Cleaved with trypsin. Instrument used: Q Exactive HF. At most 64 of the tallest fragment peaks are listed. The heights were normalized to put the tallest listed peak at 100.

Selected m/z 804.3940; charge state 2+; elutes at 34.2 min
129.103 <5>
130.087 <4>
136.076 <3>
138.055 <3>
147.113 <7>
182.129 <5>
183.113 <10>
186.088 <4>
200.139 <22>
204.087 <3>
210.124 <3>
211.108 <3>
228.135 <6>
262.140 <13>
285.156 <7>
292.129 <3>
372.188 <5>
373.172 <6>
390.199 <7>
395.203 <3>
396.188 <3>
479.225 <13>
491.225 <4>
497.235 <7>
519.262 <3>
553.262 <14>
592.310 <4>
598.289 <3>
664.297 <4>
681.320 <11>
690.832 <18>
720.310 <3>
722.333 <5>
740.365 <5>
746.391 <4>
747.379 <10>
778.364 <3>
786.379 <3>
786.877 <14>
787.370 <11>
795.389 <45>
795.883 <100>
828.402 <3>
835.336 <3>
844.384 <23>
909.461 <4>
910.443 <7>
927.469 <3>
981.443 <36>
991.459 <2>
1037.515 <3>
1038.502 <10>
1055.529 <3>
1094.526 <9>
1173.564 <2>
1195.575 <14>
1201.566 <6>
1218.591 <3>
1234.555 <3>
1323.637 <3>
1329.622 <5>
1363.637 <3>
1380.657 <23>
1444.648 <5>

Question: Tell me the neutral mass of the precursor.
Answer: (m/z − 1.00728) × 2 = 1606.773 Da.

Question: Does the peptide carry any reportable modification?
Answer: Negative.

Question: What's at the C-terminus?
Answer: K = lysine.

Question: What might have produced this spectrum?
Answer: QVGQTIHYQYQDK (confidence 0.99)

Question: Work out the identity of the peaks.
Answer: 795.883: precursor-17(2+), 795.389: precursor-18(2+), 981.443: y7, 1380.657: y11, 844.384: y6, 200.139: a2, 690.832: y11(2+), 1195.575: y9, 553.262: y4, 262.140: y2, 681.320: y5, 1038.502: b9-17, 747.379: b7-17, 1094.526: y8, 497.235: b5-17, 910.443: b8-17, 147.113: y1, 390.199: y3, 285.156: b3, 373.172: y3-17, 228.135: b2, 1201.566: b10-17, 722.333: b12-18(2+), 129.103: y1-18, 740.365: y12(2+), 1329.622: b11-17, 372.188: y3-18, 1444.648: b12-17, 130.087: y1-17, 491.225: y7(2+), 186.088: GQ internal, 909.461: b8-18, 746.391: b7-18, 664.297: y5-17, 1323.637: y10, 136.076: Imm-Y, 396.188: b4-17, 395.203: b4-18, 292.129: YQ internal, 927.469: b8, 1218.591: b10, 1055.529: b9, 598.289: y9(2+), 211.108: b2-17, 210.124: b2-18, 1037.515: b9-18, 519.262: b9-18(2+), 1363.637: y11-17

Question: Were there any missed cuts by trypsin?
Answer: Zero.

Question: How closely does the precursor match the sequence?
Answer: Error in ppm: -0.3 (calculated m/z 804.3943).

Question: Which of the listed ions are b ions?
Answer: b2, b3, b8, b9 and b10.

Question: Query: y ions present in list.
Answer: y1, y2, y3, y4, y5, y6, y7, y8, y9, y10, y11 and y12.